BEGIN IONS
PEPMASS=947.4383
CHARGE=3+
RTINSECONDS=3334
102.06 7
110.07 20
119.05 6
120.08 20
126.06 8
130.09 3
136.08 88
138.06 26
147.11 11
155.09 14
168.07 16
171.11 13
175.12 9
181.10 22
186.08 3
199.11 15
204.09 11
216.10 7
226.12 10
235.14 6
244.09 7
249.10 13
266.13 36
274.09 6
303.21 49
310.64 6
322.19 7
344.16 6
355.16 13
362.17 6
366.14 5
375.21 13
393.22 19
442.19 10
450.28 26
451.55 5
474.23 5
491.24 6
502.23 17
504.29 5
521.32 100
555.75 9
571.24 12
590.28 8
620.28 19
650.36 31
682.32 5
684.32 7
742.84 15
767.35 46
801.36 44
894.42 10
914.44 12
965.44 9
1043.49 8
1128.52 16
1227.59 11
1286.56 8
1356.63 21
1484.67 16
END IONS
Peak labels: {"102.06": "immonium E", "110.07": "immonium H", "120.08": "immonium F", "130.09": "y1-NH3", "136.08": "immonium Y", "147.11": "y1", "171.11": "internal-PT-CO", "181.10": "internal-PT-H2O", "199.11": "internal-PT", "216.10": "internal-TN", "226.12": "internal-QP", "244.09": "internal-NE", "249.10": "b2-NH3", "266.13": "b2", "303.21": "y2", "310.64": "b5 2+", "344.16": "internal-PTY-H2O", "355.16": "internal-PQE", "362.17": "internal-PTY", "375.21": "internal-AFR", "442.19": "internal-EPTN", "450.28": "y3", "491.24": "b4", "502.23": "internal-PQEF", "504.29": "y4-NH3", "521.32": "y4", "555.75": "b9-H2O 2+", "571.24": "internal-PTNEE", "590.28": "internal-PTYVE", "620.28": "b5", "650.36": "y5", "684.32": "internal-PTNEEI", "742.84": "y12 2+", "767.35": "b6", "801.36": "y6", "914.44": "y7", "965.44": "b8", "1043.49": "y8", "1128.52": "b9", "1227.59": "b10", "1286.56": "y10", "1356.63": "b11", "1484.67": "y12"}
Assignment: HQPQEFPTYVEPTNEEIC[Trioxidation]EAFRK
Match confidence: 90%
Molecular formula: C124H182N32O43S; Theoretical neutral mass: 2839.2759 Da; Precursor error: +6.0 ppm; Backbone bonds with an ion: 17 of 22; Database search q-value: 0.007; Source protein: Vitamin D-binding protein (GC, F6T0P6); Protein positions: 142-164; Order taken from the database: H1-Q2, P3-Q4, P7-T8, P12-T13, N14-E15

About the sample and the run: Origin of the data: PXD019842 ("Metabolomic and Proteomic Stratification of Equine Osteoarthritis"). Derived from Equus caballus. Conditions of this sample: material: synovial fluid; extract: ProteoMiner depleted. The protein sample was treated with trypsin for digestion. Analysis was carried out on Q Exactive.